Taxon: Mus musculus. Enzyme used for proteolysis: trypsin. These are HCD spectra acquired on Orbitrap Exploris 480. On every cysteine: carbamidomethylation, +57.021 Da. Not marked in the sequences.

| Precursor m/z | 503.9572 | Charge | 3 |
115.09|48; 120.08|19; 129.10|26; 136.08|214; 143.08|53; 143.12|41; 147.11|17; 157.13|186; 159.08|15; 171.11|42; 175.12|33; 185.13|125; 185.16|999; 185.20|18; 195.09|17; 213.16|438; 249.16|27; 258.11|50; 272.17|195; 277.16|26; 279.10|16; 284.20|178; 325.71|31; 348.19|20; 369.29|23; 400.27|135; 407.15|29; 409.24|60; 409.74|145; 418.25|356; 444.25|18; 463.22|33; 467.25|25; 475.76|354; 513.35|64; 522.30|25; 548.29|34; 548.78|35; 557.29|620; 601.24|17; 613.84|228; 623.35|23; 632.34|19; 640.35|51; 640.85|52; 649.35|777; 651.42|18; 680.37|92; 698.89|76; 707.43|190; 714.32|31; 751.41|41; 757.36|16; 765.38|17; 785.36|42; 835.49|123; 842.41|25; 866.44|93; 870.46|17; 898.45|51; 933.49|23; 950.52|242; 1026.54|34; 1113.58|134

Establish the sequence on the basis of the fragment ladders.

Precursor m/z 503.9572, charge 3+, neutral mass 1508.850 Da.

y ions in order from the C-terminus, measured from water plus a proton (19.018):
y1 175.12: +156.10 = R
y2 272.17: +97.05 = P
y3 400.27: +128.10 = K
y4 513.35: +113.08 = L/I
y6 707.43: +194.08 = a gap, perhaps G + H
y7 835.49: +128.06 = Q
y8 950.52: +115.03 = a mass that would fit D
y9 1113.58: +163.06 = Y
How far from the last y ion to MH+? 396.28 = an open gap

Start at 1.007 (a proton) and follow the b series from the N-terminus:
b2 213.16: +212.15 = a gap, perhaps L/I + V
b3 284.20: +71.04 = A

Given the precursor mass, the b ion at 284.20 and the y ion at 1113.58 break bonds that are 113.08 apart: L/I

That gives [212.15]ALY[115.03]Q[194.08]LKPR; these steps do not settle the rest. L is written for L/I.

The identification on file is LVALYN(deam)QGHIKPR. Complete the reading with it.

Gap 212.15 -> LV (212.152)
Gap 115.03 -> N(deam) (115.027)
Gap 194.08 -> GH (194.080)
The peptide's calculated mass is 1508.846 Da.

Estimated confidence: firm, 99%
Annotation: 175.12 [y1]; 272.17 [y2]; 400.27 [y3]; 513.35 [y4]; 325.71 [y5^2]; 707.43 [y6]; 835.49 [y7]; 418.25 [y7^2]; 950.52 [y8]; 475.76 [y8^2]; 1113.58 [y9]; 557.29 [y9^2]; 613.84 [y10^2]; 649.35 [y11^2]; 698.89 [y12^2]; 213.16 [b2]; 284.20 [b3]; 409.74 [y7-NH3^2]; 933.49 [y8-NH3]; 467.25 [y8-NH3^2]; 548.78 [y9-NH3^2]; 185.16 [a2]; 143.12 [int(VA-CO)]; 171.11 [int(VA)]; 195.09 [int(GH)]; 249.16 [int(LY-CO)]; 277.16 [int(LY)]; 279.10 [int(YN(deam))]; 348.19 [int(ALY)]; 407.15 [int(YN(deam)Q)]; 463.22 [int(ALYN(deam))]; 136.08 [imm. Y]